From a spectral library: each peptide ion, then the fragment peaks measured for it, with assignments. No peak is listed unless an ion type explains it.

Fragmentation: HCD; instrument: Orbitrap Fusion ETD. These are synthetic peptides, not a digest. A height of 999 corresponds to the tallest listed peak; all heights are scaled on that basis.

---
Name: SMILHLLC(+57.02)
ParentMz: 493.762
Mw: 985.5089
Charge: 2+
Mz: [191.0846,179.0482,364.2335,768.4427,477.3177,219.0794,251.1497,655.3579,695.3887,542.2741,582.3063,133.0429,808.4727,110.0712,292.1320,554.3110,332.1623,405.2176,667.3969,384.7277,223.1547,780.4767,104.0527,899.4841,564.2911,677.3806,445.2466,524.2567]
rel: [999,830,716,565,536,471,334,333,321,289,186,132,112,105,81,73,68,68,58,50,47,39,32,30,29,29,26,16]
assignment: ["a2","y1","internal-ILH","y6","internal-ILHL","b2","internal-LH","y5","b6","y4","b5","immonium C(cam)","b7","immonium H","y2","a5","b3","y3","a6","y6++","internal-LH-CO","a7","immonium M","y7","b5-H2O","b6-H2O","b4","y4-H2O"]
Certainty: confident, 99%

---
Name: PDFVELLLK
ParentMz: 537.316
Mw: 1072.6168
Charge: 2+
Mz: [213.0866,976.5699,861.5434,185.0918,714.4750,615.4065,360.1548,147.1127,701.3490,260.1964,486.3641,373.2804,588.2646,489.2702,129.1022,130.0862,814.4343,491.2130,459.2227,431.2272,376.1860,342.2017,356.2175,455.2855,673.3542,120.0808,528.3107,786.4381,219.1491,242.1856,597.3947,362.1708,243.1345,247.1441,229.1180,227.1751,263.1021,570.2493,332.1596,469.3031,560.2688,958.5527,199.1798,683.3348,235.1080,338.2067]
rel: [999,950,843,481,408,400,375,302,301,295,207,178,166,156,144,132,123,117,108,101,97,93,83,71,67,60,60,52,44,43,42,40,39,39,38,37,37,30,30,28,26,25,24,22,20,18]
assignment: ["b2","y8","y7","a2","y6","y5","b3","y1","b6","y2","y4","y3","b5","internal-FVEL","y1-H2O","y1-NH3","b7","internal-DFVE","b4","a4","internal-FVE","internal-VEL","internal-ELL","internal-VELL","a6","immonium F","p-H2O++","a7","internal-FV-CO","y2-H2O","y5-H2O","internal-DFV","internal-EL","internal-FV","internal-VE","internal-LL","internal-DF","b5-H2O","a3","internal-ELLL","a5","y8-H2O","internal-LL-CO","b6-H2O","internal-DF-CO","internal-ELL-H2O"]
Certainty: confident, 99%

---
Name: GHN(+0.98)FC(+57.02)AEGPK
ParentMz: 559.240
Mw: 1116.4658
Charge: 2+
Mz: [923.3934,195.0874,301.1862,167.0925,310.1134,808.3618,530.7289,129.1019,244.1640,110.0713,661.2923,550.7342,147.1126,292.1039,550.2422,817.2862,874.3026,501.2619,430.2260,155.0808,284.1232,457.1835,130.0859,423.1345,127.0862,226.1553,253.0933,617.2125,120.0802,905.3874]
rel: [999,987,453,350,286,261,234,174,169,166,158,140,118,117,110,83,78,74,71,62,32,30,30,29,27,27,25,22,22,22]
assignment: ["y8","b2","y3","a2","b3","y7","y9++","y1-H2O","y2","immonium H","y6","p-NH3++","y1","b3-H2O","p-H2O++","b7","b8","y5","y4","internal-GP","internal-EGP","b4","y1-NH3","internal-N(+0.98)FC(+57.02)","internal-GP-CO","y2-H2O","internal-HN(+0.98)","b5","immonium F","y8-H2O"]
Certainty: confident, 99%

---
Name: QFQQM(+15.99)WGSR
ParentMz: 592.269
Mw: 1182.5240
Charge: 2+
Mz: [505.2511,319.1719,908.3989,844.4055,780.3410,652.2858,120.0807,716.3475,248.1387,175.1189,387.1701,276.1328,259.1063,445.6988,258.1234,588.2913,101.0711,262.1502,515.2263,404.1888,662.2612,763.3170,891.3744,488.2215,386.1797,1055.4719,253.1294,446.1947]
rel: [999,790,641,629,617,545,530,489,481,447,405,358,350,315,301,274,274,218,209,184,165,146,144,121,118,76,71,70]
assignment: ["y4","y3","y7","y7-CH4SO","y6","y5","immonium F","y6-CH4SO","a2","y1","b3-NH3","b2","b2-NH3","y7-H2O++","b2-H2O","y5-CH4SO","a1","y2","b4-NH3","b3","b5-NH3","y6-NH3","y7-NH3","y4-NH3","b3-H2O","y8","y4++","y7-NH3++"]
Certainty: confident, 99%